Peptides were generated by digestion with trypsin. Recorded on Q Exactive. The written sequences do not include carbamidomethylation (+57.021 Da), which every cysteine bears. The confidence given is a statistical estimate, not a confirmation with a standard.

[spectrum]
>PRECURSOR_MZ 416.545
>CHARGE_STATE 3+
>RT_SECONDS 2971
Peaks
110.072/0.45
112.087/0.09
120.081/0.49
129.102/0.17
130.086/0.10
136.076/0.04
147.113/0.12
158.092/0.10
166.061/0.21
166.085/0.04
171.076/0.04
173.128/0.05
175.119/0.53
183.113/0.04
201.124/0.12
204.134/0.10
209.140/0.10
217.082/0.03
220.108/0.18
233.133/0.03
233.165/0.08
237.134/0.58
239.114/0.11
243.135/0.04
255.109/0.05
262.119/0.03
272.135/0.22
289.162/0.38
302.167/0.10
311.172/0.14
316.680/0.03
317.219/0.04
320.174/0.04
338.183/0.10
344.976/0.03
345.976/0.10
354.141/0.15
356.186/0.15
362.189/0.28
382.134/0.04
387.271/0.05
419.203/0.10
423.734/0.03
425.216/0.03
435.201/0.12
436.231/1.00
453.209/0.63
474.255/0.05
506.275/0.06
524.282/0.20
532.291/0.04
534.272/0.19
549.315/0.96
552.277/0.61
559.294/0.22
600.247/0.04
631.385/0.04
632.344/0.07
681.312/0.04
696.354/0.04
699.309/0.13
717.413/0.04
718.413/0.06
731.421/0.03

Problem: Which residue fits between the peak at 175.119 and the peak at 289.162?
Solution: Between the peaks lies a gap of 114.043, matching asparagine (N), for which the residue mass is 114.043.

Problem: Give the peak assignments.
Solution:
y_1 +R 175.119
y_2 +N 289.162
y_3 +F 436.231
y_4 +L 549.315
y_5 +M[Oxidation] 696.354
b_2 +VH 237.134
b_3 +T 338.183
b_4 +D 453.209
b_5 +V 552.277
b_6 +M[Oxidation] 699.309
y_1-NH3 158.092
y_2-NH3 272.135
y_3-NH3 419.203
y_4-NH3 532.291
y_6-CH4SO 731.421
b_3-H2O 320.174
b_4-H2O 435.201
b_5-H2O 534.272
a_2 209.140
a_4 425.216
a_5 524.282
internal TD 217.082
internal HT 239.114
internal FN 262.119
internal HTD 354.141
Imm-H 110.072
Imm-R-NH3 112.087
Imm-F 120.081

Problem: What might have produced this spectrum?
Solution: VHTDVM[Oxidation]LFNR [0.99]